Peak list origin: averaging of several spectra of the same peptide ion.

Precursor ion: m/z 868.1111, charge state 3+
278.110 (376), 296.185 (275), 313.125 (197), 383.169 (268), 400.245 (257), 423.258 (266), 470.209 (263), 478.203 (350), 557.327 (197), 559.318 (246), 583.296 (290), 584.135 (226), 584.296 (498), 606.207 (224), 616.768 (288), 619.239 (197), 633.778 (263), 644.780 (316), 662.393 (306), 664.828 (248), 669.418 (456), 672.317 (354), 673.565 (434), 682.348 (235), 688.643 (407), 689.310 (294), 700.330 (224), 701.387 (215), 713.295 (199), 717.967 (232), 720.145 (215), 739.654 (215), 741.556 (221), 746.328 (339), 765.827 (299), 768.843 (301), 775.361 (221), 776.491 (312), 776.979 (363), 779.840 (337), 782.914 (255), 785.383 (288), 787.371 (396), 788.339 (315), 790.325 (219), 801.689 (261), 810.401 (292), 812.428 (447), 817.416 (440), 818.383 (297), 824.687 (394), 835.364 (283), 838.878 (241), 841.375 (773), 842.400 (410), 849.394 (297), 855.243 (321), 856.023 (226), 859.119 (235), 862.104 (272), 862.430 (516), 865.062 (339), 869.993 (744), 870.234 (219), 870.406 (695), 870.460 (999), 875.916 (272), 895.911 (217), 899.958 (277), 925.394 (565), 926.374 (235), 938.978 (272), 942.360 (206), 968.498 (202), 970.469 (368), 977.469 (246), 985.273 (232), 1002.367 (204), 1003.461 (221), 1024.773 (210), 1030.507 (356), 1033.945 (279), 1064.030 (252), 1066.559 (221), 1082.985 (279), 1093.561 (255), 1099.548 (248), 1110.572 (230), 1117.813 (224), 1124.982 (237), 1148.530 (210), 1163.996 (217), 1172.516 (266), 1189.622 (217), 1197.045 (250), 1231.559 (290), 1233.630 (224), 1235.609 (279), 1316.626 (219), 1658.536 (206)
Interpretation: HSSAPVFDKPVYDDDIFIGVPGVK, 90%
Mods: none | Molecular formula: C121H180N28O36 | Calculated monoisotopic mass: 2601.3115 Da | Matched intensity: 15%
Fragment assignments: 400.245 y(4) | 669.418 y(7) | 817.416 y(15) 2+ | 938.978 y(17) 2+ | 1110.572 y(20) 2+ | 1189.622 y(22) 2+ | 383.169 b(4) | 841.375 b(8) | 583.296 b(11) 2+ | 664.828 b(12) 2+ | 779.840 b(14) 2+ | 862.104 prec-H2O 3+ | 862.430 prec-NH3 3+

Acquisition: The material is from Zea mays. The spectra were recorded with CID fragmentation.